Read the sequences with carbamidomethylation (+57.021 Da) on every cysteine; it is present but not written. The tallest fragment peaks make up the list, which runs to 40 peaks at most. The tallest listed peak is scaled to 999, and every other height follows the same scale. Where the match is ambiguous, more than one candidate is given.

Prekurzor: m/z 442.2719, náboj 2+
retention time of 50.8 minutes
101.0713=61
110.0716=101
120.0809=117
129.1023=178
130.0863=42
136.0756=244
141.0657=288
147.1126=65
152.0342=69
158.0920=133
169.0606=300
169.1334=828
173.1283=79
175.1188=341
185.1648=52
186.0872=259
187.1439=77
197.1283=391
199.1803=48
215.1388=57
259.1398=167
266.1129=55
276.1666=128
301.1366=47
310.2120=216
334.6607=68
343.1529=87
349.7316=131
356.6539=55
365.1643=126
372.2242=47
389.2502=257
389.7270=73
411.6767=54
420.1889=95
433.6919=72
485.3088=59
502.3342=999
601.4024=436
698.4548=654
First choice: ANPVLITR (0.99)
Modified residues: none; Elemental formula: C39H70N12O11; Monoisotopic mass: 882.5287 Da; Precursor mass error: +0.6 ppm; Intensity explained: 73%; Precursor neutral mass: 882.529 Da; Residues whose order the peaks leave open: A1-N2
Labelled peaks: y1 = 175.1188, y2 = 276.1666, y3 = 389.2502, y4 = 502.3342, y5 = 601.4024, y6 = 698.4548, y6 2+ = 349.7316, b2 = 186.0872, y2-NH3 = 259.1398, y3-NH3 = 372.2242, y4-NH3 = 485.3088, b2-NH3 = 169.0606, b3-NH3 = 266.1129, a2 = 158.0920, int PV-CO = 169.1334, int IT-CO = 187.1439, int PV = 197.1283, int IT = 215.1388, int PVL = 310.2120

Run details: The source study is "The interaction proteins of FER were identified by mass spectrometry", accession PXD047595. The sample is from Arabidopsis thaliana. Proteins were digested with trypsin. Fragmentation was carried out by HCD, with Q Exactive Plus as the instrument.